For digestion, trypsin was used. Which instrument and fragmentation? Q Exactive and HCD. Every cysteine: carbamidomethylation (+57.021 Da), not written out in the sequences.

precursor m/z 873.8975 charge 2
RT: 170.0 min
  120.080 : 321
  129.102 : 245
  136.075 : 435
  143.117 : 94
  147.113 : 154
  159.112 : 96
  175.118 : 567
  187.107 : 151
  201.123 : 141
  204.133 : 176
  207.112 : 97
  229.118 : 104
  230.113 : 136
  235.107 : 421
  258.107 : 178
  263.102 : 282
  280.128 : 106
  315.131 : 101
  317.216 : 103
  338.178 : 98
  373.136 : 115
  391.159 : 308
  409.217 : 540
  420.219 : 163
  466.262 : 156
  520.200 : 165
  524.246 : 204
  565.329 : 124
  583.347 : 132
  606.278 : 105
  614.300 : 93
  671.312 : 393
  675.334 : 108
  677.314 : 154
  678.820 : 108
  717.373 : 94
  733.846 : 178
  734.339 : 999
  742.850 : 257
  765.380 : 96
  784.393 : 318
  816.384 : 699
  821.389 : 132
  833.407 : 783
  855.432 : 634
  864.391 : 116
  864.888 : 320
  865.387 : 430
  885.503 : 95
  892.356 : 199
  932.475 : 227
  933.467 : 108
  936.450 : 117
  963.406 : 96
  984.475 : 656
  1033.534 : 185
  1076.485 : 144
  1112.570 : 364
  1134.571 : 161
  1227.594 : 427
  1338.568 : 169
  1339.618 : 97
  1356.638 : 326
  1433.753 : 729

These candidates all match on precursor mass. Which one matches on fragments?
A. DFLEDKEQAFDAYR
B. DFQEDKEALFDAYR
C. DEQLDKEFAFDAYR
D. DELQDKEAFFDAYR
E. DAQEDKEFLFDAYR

(B)

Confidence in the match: 99%
What each peak is: {"immonium F": 120.080, "immonium Y": 136.075, "y1": 175.118, "internal QE-28": 230.113, "a2": 235.107, "internal QE": 258.107, "b2": 263.102, "y2": 338.178, "internal QED": 373.136, "b3": 391.159, "y3": 409.217, "b4": 520.200, "y4": 524.246, "y10(2+)": 614.300, "y5": 671.312, "y11(2+)": 678.820, "y12-18(2+)": 733.846, "y12-17(2+)": 734.339, "y12(2+)": 742.850, "y6": 784.393, "y13(2+)": 816.384, "y7": 855.432, "precursor-18(2+)": 864.888, "precursor-17(2+)": 865.387, "b7": 892.356, "b8": 963.406, "y8": 984.475, "b9": 1076.485, "y9": 1112.570, "y10": 1227.594, "b11": 1338.568, "y11-17": 1339.618, "y11": 1356.638}